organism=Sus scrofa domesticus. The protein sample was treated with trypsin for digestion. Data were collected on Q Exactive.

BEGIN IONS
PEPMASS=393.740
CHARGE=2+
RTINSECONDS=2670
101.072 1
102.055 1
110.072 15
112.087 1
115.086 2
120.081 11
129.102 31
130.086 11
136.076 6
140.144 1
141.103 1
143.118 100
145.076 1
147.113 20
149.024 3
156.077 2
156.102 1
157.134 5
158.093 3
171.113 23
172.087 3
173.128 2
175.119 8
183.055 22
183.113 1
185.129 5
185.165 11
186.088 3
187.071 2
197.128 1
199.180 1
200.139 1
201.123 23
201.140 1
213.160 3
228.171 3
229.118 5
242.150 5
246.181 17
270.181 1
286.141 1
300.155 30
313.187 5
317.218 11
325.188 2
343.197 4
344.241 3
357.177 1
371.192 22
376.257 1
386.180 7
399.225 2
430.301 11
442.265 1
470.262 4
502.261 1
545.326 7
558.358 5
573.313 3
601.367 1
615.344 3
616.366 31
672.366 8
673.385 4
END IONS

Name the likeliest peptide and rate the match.
GLADLAVK (prob. 99%)

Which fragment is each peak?
147.113 [y1] | 246.181 [y2] | 317.218 [y3] | 430.301 [y4] | 545.326 [y5] | 616.366 [y6] | 171.113 [b2] | 242.150 [b3] | 357.177 [b4] | 470.262 [b5] | 129.102 [y1-H2O] | 130.086 [y1-NH3] | 228.171 [y2-H2O] | 143.118 [a2] | 442.265 [a5] | 157.134 [int LA-CO] | 185.129 [int LA] | 187.071 [int AD] | 201.123 [int DL-CO] | 229.118 [int DL] | 300.155 [int LAD] | 371.192 [int ADLA] | 399.225 [int DLAV]